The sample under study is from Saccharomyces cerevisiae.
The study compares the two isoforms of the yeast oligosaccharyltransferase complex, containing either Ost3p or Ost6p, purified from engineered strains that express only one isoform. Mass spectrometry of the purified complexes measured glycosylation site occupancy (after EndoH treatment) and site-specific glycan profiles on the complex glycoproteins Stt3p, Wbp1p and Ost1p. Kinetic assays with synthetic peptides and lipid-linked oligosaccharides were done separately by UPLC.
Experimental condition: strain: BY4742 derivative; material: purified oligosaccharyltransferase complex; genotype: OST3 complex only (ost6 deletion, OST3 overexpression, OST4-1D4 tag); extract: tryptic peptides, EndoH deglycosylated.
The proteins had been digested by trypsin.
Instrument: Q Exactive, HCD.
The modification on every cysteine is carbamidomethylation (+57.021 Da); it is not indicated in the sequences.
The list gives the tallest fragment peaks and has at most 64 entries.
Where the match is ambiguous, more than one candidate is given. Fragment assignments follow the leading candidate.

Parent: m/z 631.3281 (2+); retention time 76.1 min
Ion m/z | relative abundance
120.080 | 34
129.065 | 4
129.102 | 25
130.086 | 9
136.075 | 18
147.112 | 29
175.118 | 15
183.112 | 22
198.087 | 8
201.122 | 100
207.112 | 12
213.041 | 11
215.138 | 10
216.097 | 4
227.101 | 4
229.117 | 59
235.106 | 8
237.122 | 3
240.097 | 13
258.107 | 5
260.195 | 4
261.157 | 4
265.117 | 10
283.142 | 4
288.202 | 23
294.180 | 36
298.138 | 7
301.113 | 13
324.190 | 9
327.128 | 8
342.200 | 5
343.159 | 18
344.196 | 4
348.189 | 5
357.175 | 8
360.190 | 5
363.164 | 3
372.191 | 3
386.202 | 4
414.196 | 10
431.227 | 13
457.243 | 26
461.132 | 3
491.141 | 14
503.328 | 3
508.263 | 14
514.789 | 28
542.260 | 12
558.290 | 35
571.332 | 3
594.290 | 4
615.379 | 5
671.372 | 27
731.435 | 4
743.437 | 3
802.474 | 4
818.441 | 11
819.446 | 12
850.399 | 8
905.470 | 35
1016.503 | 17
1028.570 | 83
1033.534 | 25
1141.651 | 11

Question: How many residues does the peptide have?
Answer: Its length is 10 residues.

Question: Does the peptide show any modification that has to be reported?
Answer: Negative.

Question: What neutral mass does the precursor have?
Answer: Mass (neutral) 1260.642 Da, computed as (m/z − 1.00728) × 2.

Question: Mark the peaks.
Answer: y1 = 147.11 | y2 = 294.18 | y3 = 457.24 | y4 = 558.29 | y5 = 671.37 | y6 = 818.44 | y7 = 905.47 | y8 = 1033.53 | b2 = 229.12 | b3 = 357.18 | y1-H2O = 129.10 | y1-NH3 = 130.09 | y8-NH3 = 1016.50 | y8-H2O++ = 508.26 | a2 = 201.12 | internal QS-H2O = 198.09 | internal SF-CO = 207.11 | internal LT = 215.14 | internal QS = 216.10 | internal SF = 235.11 | internal TY-CO = 237.12 | internal EQ-H2O = 240.10 | internal EQ = 258.11 | internal FL = 261.16 | internal TY = 265.12 | internal SFL = 348.19 | internal QSF = 363.16 | imm F = 120.08 | imm Y = 136.08

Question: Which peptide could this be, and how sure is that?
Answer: VEQSFLTYFK
ID confidence: 0.99
Competing matches: -

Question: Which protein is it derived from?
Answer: Nucleoporin NIC96 (NIC96, P34077), residues 363 to 372.